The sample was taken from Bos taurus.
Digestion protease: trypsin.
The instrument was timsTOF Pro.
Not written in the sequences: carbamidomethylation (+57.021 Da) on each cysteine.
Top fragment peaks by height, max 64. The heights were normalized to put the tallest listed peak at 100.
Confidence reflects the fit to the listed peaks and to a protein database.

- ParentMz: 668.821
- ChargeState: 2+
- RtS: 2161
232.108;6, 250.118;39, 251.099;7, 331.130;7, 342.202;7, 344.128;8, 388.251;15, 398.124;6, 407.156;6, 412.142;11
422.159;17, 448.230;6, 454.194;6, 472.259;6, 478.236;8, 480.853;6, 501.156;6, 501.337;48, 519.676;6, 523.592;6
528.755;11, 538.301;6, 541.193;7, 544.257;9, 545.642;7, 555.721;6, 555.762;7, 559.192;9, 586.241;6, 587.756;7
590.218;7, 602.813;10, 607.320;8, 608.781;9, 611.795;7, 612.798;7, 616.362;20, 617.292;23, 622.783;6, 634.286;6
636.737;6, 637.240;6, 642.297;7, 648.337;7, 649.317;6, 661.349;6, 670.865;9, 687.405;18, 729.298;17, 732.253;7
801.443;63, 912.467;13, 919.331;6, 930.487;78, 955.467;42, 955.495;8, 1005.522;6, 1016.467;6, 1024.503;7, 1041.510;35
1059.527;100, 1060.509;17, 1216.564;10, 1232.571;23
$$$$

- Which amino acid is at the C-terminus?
  That is lysine (K).

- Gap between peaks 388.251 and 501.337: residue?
  Difference 113.086, in line with leucine or isoleucine (L/I) (residue mass 113.084).

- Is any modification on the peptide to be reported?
  The answer is no.

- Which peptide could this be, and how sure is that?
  {"NYEENADLGLAK": "99%"}

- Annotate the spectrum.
  y4: 388.251
y5 +L: 501.337
y6 +D: 616.362
y7 +A: 687.405
y8 +N: 801.443
y9 +E: 930.487
y10 +E: 1059.527
y11^2 +Y: 611.795
b3 +NYE: 407.156
y9-H2O: 912.467
y10-H2O: 1041.510
a2: 250.118

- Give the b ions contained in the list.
  b3.

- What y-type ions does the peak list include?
  y4, y5, y6, y7, y8, y9, y10 and y11.